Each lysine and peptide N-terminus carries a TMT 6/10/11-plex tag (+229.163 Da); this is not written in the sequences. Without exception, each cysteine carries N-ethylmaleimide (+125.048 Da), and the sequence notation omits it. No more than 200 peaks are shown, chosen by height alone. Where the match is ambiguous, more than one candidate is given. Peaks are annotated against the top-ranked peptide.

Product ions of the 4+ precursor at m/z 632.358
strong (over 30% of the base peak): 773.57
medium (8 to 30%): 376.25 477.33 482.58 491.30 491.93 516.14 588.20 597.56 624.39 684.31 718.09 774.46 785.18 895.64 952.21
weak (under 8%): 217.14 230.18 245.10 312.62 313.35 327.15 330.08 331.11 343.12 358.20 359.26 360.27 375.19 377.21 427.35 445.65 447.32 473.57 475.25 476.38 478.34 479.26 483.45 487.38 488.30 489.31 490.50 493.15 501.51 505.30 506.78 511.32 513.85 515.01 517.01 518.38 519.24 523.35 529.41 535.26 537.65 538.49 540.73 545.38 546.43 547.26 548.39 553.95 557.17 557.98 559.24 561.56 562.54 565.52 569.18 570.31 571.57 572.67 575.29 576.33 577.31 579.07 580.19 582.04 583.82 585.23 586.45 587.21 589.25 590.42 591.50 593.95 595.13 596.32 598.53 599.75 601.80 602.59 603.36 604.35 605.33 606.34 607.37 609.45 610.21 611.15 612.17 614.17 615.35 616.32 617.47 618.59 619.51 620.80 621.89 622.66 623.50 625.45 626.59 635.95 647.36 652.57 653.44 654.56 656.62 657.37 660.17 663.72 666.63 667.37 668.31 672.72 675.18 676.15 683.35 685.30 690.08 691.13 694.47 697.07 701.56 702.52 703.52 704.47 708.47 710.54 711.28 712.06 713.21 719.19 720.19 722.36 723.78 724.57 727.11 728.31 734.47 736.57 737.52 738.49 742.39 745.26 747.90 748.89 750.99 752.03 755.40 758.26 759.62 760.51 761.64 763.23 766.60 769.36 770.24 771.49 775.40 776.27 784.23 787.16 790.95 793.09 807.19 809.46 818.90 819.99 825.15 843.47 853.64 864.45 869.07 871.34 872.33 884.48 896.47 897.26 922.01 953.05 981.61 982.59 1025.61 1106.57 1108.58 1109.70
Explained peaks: 376.25 [y1]; 377.21 [y1 13C]; 477.33 [y2]; 478.34 [y2 13C]; 491.30 [y6++]; 516.14 [b13+++]; 597.56 [y8++ or b15+++]; 606.34 [y3-H2O]; 624.39 [y3]; 625.45 [y3 13C]; 684.31 [b17+++]; 718.09 [b18+++]; 737.52 [y4]; 738.49 [y4 13C]; 773.57 [b13++]; 895.64 [b15++]; 952.21 [b16++]; 981.61 [y6]; 982.59 [y6 13C]
Putative peptide: GPSSEAMHLGHLVPFIFTK
How sure: secure
Calculated monoisotopic mass: 2525.3870 Da
Intensity explained: 46%
Bonds covered: 5 of 18
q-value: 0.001
Organism: Mus musculus
Residues the ladder does not order: G1-V13, P14-F15

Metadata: organism=Mus musculus. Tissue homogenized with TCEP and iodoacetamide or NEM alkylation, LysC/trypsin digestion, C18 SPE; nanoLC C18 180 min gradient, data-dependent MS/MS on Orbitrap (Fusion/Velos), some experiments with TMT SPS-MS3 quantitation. Digest: trypsin. The measurements used LTQ Orbitrap Velos as the mass spectrometer and CID for fragmentation. Low-resolution MS/MS; allow 0.5 m/z on fragment masses.